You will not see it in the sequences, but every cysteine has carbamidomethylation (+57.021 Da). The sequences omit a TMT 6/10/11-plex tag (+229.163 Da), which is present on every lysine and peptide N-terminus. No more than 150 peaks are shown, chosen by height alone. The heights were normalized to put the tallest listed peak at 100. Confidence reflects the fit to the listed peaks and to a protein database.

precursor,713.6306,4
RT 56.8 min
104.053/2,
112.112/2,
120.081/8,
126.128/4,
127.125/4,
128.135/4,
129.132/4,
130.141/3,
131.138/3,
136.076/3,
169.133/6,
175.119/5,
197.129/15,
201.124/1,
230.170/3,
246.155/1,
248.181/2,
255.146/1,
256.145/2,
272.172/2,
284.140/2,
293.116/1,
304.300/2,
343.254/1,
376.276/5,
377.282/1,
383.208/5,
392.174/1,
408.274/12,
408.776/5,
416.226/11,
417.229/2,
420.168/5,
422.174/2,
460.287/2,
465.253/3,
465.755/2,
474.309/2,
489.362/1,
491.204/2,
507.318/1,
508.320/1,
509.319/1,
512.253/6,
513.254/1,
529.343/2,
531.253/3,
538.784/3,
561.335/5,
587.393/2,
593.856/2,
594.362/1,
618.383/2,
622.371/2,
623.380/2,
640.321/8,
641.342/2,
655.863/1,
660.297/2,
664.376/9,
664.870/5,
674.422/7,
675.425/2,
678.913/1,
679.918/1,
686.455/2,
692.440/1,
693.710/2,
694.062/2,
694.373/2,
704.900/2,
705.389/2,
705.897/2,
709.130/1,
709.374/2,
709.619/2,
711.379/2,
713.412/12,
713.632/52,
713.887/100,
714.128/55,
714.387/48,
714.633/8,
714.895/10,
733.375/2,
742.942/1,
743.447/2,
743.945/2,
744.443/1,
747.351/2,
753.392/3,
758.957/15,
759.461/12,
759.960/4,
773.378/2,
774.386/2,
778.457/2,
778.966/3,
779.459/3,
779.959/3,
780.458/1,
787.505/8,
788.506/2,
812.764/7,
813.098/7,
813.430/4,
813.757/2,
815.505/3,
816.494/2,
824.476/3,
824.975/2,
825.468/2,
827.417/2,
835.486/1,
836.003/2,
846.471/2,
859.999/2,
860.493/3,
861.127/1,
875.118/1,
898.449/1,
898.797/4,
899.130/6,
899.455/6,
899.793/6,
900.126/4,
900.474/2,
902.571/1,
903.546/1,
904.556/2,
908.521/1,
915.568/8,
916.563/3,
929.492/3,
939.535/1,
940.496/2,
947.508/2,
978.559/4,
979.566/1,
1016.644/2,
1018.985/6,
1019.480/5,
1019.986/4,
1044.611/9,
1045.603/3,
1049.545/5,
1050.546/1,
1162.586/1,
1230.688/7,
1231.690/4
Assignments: 104.053 (M immonium), 126.128 (reporter), 127.125 (reporter), 128.135 (reporter), 129.132 (reporter), 130.141 (reporter), 131.138 (reporter), 175.119 (y1), 230.170 (intact tag), 255.146 (y2-17), 272.172 (y2), 343.254 (b1), 408.274 (b3^2+), 408.776 (b3^2+ iso1), 416.226 (y4), 417.229 (y4 iso1), 529.343 (b5^2+), 531.253 (y5), 593.856 (b6^2+), 594.362 (b6^2+ iso1), 622.371 (b7^2+), 660.297 (y6), 678.913 (b8^2+), 709.130 (precursor-18^4+), 709.374 (precursor-17^4+), 709.619 (precursor-17^4+ iso1), 713.632 (precursor^4+), 713.887 (precursor^4+ iso1), 742.942 (b9^2+), 743.447 (b9^2+ iso1), 743.945 (b9^2+ iso2), 744.443 (b9^2+ iso3), 773.378 (y7), 774.386 (y7 iso1), 778.457 (b10^2+), 1018.985 (y18^2+), 1019.480 (y18^2+ iso1), 1019.986 (y18^2+ iso2)
Putative IDs:
1. LKDLEEGIQALMQELEDGSPR, carrying a sodium ion in place of a proton (+21.982 Da) at an undetermined site, 90%
Species: Rattus norvegicus

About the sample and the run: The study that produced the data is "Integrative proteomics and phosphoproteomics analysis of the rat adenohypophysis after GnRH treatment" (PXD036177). The origin of the sample is Rattus norvegicus. Experimental condition: material: adenohypophysis; multiplexed conditions: negative control and GnRH (gonadorelin) treated. The digest was prepared with trypsin. Fragmentation: HCD; instrument: Q Exactive HF.